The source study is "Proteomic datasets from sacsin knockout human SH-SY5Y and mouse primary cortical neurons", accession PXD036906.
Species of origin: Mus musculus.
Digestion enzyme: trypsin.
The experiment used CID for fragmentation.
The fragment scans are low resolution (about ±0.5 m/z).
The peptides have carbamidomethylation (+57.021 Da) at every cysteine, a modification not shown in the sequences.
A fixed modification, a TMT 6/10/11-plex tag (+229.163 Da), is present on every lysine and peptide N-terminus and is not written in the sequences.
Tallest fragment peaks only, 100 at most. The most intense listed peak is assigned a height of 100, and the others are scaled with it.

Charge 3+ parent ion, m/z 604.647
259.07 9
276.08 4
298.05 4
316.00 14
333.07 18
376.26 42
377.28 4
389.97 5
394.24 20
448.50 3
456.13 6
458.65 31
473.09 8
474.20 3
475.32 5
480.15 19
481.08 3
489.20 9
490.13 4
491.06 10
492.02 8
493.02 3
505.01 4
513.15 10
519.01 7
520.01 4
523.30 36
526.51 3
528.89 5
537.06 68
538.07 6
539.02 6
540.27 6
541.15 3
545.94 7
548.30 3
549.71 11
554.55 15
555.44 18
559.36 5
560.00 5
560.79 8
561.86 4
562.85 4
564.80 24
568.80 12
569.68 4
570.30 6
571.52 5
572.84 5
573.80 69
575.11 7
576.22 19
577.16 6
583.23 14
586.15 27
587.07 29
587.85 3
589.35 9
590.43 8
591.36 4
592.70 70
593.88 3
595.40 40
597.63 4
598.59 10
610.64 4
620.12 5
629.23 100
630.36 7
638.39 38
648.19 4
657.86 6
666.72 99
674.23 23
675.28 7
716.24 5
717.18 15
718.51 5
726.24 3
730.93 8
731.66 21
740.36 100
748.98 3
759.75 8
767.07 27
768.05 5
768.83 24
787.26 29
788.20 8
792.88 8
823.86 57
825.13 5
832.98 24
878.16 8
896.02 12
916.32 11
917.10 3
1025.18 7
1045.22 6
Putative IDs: {"LLFAIEETEGFGQE": "99%"}
Modifications: only the fixed ones
Formula: C80[13C]4H127N16[15N]O27
Calculated mass: 1810.9192 Da
Explained intensity: 55%
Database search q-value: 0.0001
Order not shown by the fragments: L1-L2, F3-A4
Fragment annotation: y2 (276.08), y3-NH3 (316.00), y3 (333.07), b2 (456.13), y4 (480.15), y4 13C (481.08), b7^2+ (523.30), y5 (537.06), y5 13C (538.07), b8-H2O^2+ (564.80), b8^2+ (573.80), p-H2O^3+ (598.59), b9-H2O^2+ (629.23), b9^2+ (638.39), b10^2+ (666.72), b4 (674.23), b4 13C (675.28), b11^2+ (740.36), y7 (767.07), y7 13C (768.05), b12^2+ (768.83), b5 (787.26), b5 13C (788.20), b13-H2O^2+ (823.86), b13^2+ (832.98), y8 (896.02), b6 (916.32), y9 (1025.18)